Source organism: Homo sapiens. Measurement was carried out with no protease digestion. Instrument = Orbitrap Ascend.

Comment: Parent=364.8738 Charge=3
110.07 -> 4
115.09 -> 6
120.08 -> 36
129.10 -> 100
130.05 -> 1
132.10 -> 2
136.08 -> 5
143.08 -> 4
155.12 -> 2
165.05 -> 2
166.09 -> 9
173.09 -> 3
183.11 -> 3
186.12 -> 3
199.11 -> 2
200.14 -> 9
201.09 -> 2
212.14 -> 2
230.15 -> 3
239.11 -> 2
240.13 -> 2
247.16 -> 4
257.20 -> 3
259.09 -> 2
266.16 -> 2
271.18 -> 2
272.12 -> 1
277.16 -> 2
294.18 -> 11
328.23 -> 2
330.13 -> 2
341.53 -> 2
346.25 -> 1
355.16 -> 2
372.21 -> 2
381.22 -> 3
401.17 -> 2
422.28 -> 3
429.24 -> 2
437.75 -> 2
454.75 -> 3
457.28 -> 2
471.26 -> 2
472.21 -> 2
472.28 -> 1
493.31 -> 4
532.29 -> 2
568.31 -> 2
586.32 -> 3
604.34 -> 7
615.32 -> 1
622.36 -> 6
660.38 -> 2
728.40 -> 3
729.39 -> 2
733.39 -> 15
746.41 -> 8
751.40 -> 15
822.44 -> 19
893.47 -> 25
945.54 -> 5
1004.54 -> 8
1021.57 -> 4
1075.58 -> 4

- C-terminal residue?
  Phenylalanine (F).

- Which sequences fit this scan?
  AKAAEEAKKF (secure, 99%)

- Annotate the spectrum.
  115.09 int. AA-28 | 120.08 imm F | 143.08 int. AA | 166.09 y1 | 173.09 int. AE-28 | 183.11 b2-17 | 200.14 b2 | 201.09 int. AE | 247.16 y4^2 | 257.20 int. KK | 259.09 int. EE | 271.18 b3 | 272.12 int. AAE | 277.16 y2-17 | 294.18 y2 | 328.23 int. AKK | 330.13 int. AEE | 401.17 int. AAEE | 422.28 y3 | 457.28 int. EAKK | 471.26 b5 | 493.31 y4 | 604.34 y5-18 | 622.36 y5 | 733.39 y6-18 | 751.40 y6 | 822.44 y7 | 893.47 y8 | 1004.54 y9-17 | 1021.57 y9

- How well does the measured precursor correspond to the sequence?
  Theoretical m/z 364.8731; mass error +1.9 ppm.

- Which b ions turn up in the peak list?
  b2, b3 and b5.